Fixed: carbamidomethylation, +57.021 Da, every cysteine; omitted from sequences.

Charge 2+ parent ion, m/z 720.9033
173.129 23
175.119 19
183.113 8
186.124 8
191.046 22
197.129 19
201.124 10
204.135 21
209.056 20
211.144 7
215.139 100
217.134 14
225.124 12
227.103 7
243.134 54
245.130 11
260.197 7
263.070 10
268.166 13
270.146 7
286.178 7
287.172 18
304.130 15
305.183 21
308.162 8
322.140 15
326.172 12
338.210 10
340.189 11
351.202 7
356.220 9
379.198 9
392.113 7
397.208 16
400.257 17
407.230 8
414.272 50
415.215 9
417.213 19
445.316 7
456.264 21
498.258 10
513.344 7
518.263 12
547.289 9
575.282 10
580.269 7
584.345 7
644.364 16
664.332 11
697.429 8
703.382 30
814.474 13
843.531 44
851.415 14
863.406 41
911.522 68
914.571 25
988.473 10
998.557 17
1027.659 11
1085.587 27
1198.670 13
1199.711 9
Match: EILSSPGITEPAVK (prob. 99%)
Mods: none
Calculated mass: 1439.7872 Da
Mass error: +3.4 ppm
Explained intensity: 41%
Bond coverage: 7 of 13
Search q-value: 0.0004
Precursor neutral mass: 1439.792 Da
Order not fixed by the main ion series: E1-I2, G7-I8, T9-E10, P11-K14
Peaks accounted for:
215.139,a2
225.124,b2-H2O
243.134,b2
268.166,internal-PGI
338.210,b3-H2O
356.220,b3
397.208,internal-EPAV
414.272,y4
456.264,y9²⁺
498.258,internal-PGITE
644.364,y6
814.474,y8
911.522,y9
998.557,y10
1085.587,y11
1198.670,y12

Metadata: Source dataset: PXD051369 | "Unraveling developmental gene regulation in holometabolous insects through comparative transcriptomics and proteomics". The biological material was derived from Bombyx mori. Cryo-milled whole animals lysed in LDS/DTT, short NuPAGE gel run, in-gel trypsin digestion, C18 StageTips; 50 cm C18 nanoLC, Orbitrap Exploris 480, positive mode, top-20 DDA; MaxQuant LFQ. Proteolysis: trypsin. For these measurements the instrument was Orbitrap Exploris 480 and fragmentation was done by HCD.